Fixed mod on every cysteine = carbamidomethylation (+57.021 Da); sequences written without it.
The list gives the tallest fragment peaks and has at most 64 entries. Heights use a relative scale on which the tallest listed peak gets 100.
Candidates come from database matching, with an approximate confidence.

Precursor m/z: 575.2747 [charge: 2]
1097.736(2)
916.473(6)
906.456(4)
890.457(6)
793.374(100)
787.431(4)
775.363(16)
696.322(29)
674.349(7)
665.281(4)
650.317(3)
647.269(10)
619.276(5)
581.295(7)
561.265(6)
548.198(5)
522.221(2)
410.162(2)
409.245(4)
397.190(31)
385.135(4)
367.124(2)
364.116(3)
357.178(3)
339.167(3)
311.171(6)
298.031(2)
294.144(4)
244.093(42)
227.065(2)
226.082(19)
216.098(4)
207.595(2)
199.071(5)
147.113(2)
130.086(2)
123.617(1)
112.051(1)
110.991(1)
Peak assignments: y1 (147.113) | y3 (409.245) | y5 (581.295) | y6 (696.322) | y7 (793.374) | y7^2 (397.190) | y8 (906.456) | b2 (244.093) | b3 (357.178) | y1-NH3 (130.086) | y7-H2O (775.363) | b2-H2O (226.082) | b2-NH3 (227.065) | b3-H2O (339.167) | a2 (216.098) | internal-PN[+0.9840]GD (385.135) | internal-PN[+0.9840]GDY (548.198) | internal-PN[+0.9840]GDYV (647.269)
Sequence: ENLPN[+0.9840]GDYVK (firm)
Calculated mass: 1148.5350 Da; Intensity explained: 80%; Bond coverage: 6 of 9; Residues whose order the peaks leave open: E1-N2, G6-D7, Y8-V9

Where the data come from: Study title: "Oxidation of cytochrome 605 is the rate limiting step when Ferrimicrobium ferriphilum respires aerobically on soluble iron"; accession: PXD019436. Sample organism: Ferrimicrobium acidiphilum DSM 19497. Cells lysed in 1% SDS with sonication, reduced with TCEP, alkylated with iodoacetamide, chloroform-methanol precipitated, trypsin digested, SepPak cleaned, basic reverse phase fractionated into 12 fractions; nano C18 LC on Orbitrap Fusion, DDA HCD. Conditions of this sample: strain: DSM 19497; material: cells. The peptides come from proteins digested with trypsin. Acquisition details: instrument Orbitrap Fusion, fragmentation HCD.